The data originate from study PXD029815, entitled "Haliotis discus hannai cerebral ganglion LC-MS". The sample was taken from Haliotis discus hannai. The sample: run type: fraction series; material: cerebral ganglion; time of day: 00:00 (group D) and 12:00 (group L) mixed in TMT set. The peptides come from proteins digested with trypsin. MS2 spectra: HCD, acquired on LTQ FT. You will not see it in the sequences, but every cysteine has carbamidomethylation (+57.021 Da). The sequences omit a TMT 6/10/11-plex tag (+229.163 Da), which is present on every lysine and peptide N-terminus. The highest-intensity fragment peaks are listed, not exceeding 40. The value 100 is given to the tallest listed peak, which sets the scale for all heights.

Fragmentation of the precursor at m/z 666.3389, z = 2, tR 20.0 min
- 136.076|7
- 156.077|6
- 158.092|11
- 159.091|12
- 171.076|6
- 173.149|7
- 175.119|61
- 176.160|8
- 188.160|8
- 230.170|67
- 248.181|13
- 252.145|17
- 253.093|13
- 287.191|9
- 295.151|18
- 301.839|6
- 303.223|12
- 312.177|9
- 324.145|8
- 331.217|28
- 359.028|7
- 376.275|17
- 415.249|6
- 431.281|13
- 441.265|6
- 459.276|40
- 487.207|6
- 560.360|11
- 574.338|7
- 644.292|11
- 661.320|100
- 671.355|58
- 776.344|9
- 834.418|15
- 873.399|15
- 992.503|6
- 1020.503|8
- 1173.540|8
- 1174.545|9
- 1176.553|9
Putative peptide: TQPN[Deamidated]YWHR
How sure: 0.99
Close rivals: none close
PTMs: deamidation on N4
Molecular formula: C58[13C]4H87N16[15N]O16
Precursor error: +0.8 ppm
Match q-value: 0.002
Protein match: Hemocyanin type 1 (A0A7R6RYX0)
Measured neutral mass: 1330.663 Da
Matched peaks: 175.119 is y1; 312.177 is y2; 661.320 is y4; 776.344 is y5; 873.399 is y6; 331.217 is b1; 459.276 is b2; 671.355 is b4; 834.418 is b5; 1020.503 is b6; 158.092 is y1-NH3; 295.151 is y2-NH3; 644.292 is y4-NH3; 441.265 is b2-H2O; 303.223 is a1; 431.281 is a2; 992.503 is a6; 324.145 is int(WH); 487.207 is int(YWH); 136.076 is imm. Y; 159.091 is imm. W; 230.170 is whole tag